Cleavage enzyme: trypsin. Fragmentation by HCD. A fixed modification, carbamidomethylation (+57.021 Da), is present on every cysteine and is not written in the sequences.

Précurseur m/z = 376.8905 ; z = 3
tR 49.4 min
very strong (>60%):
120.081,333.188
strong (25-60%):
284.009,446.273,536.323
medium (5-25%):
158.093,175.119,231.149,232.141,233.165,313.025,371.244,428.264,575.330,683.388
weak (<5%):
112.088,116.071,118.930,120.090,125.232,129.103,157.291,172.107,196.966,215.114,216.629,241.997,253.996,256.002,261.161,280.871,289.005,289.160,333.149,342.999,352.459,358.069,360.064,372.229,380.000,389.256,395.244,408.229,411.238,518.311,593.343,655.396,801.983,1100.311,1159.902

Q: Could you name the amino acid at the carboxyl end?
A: That is arginine (R).

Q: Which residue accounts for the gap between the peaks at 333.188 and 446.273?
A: The interval measures 113.085 and matches leucine or isoleucine (L/I), residue mass 113.084.

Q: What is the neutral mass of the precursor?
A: From (m/z − 1.00728) × 3 we get 1127.650 Da.

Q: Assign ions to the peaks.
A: 175.12 -> y(1) +R | 232.14 -> y(2) +G | 333.19 -> y(3) +T | 446.27 -> y(4) +L | 593.34 -> y(5) +F | 389.26 -> b(3) +KFL | 536.32 -> b(4) +F | 683.39 -> b(5) +F | 158.09 -> y(1)-NH3 | 215.11 -> y(2)-NH3 | 428.26 -> y(4)-H2O | 575.33 -> y(5)-H2O | 371.24 -> b(3)-H2O | 372.23 -> b(3)-NH3 | 518.31 -> b(4)-H2O | 655.40 -> a(5) | 233.17 -> FL-CO internal | 261.16 -> FL internal | 408.23 -> FLF internal | 112.09 -> immonium R-NH3 | 120.08 -> immonium F

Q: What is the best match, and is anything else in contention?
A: KFLFFLTGR [high]

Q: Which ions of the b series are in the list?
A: b3, b4 and b5.

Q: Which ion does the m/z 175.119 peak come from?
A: m/z 175.119 is identified as y(1), representing the last residue (R), charge 1+.

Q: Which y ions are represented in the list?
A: y1, y2, y3, y4 and y5.